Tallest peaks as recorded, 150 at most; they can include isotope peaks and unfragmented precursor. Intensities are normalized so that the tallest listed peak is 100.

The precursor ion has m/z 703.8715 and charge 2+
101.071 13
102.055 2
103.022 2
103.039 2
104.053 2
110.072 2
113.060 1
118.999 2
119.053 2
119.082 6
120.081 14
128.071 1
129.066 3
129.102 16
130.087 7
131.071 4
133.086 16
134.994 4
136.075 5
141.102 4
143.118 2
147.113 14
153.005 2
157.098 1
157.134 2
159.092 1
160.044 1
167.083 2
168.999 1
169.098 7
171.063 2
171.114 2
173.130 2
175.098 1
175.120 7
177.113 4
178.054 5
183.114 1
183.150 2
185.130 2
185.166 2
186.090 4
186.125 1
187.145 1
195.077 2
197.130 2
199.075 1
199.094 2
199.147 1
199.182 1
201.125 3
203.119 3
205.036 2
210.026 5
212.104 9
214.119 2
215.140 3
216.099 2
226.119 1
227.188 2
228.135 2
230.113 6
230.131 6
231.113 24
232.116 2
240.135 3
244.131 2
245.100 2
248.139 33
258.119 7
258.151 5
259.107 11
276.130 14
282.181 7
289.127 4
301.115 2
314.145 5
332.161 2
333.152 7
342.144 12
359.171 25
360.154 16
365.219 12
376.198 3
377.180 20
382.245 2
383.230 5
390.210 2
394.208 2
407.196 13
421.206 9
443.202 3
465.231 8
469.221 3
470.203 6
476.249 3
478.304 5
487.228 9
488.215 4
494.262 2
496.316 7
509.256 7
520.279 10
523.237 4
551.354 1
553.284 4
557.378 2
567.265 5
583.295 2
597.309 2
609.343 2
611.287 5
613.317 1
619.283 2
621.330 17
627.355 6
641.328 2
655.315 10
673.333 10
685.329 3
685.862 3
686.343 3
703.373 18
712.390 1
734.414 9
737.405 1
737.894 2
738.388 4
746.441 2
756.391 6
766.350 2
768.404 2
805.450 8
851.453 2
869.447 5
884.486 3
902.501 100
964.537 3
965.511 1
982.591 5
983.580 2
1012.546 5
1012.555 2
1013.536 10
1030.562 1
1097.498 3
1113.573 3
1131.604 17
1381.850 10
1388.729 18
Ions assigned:
101.071,a1
102.055,imm E
104.053,imm M
120.081,imm F
129.102,y1-18
130.087,y1-17
141.102,PA-28 internal
147.113,y1
157.134,AL-28 internal
169.098,PA internal
185.130,AL internal
187.145,LT-28 internal
197.130,LT-18 internal
212.104,TQ-18 internal
215.140,LT internal
226.119,QP internal
230.113,TQ internal
248.139,a2
258.119,b2-18
259.107,b2-17
276.130,b2
282.181,PAL internal
359.171,b3-18
360.154,b3-17
377.180,b3
383.230,PALT internal
407.196,y3
487.228,b4-18
488.215,b4-17
496.316,PALTL internal
520.279,y4
621.330,y5
627.355,PALTLM internal
655.315,b6-18
673.333,b6
734.414,y6
768.404,b7-18
805.450,y7
869.447,b8-18
884.486,y8-18
902.501,y8
1012.546,y9-18
1013.536,y9-17
1030.562,y9
1113.573,b10-18
1131.604,b10
Candidate sequences:
#1 QFTQPALTLMEK	confident
Chemical formula: C63H103N15O19S
Precursor mass error: +0.6 ppm
Matched intensity: 56%
Taxon: Saccharomyces cerevisiae
Specificity: one end was not made by the enzyme
Residues the ladder does not order: Q1-F2

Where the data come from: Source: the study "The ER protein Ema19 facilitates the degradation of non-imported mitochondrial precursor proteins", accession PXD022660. Organisms in this study: Chlamydomonas reinhardtii and Saccharomyces cerevisiae. Experimental condition: material: cell lysate; medium: full medium with 2% glucose; extract: GFP-Trap co-immunoprecipitation, on-bead tryptic digest. The protein sample was treated with trypsin for digestion. Note that the instrument was Q Exactive HF. Multiply charged fragments may be listed at their singly charged m/z, since the data were charge-deconvoluted.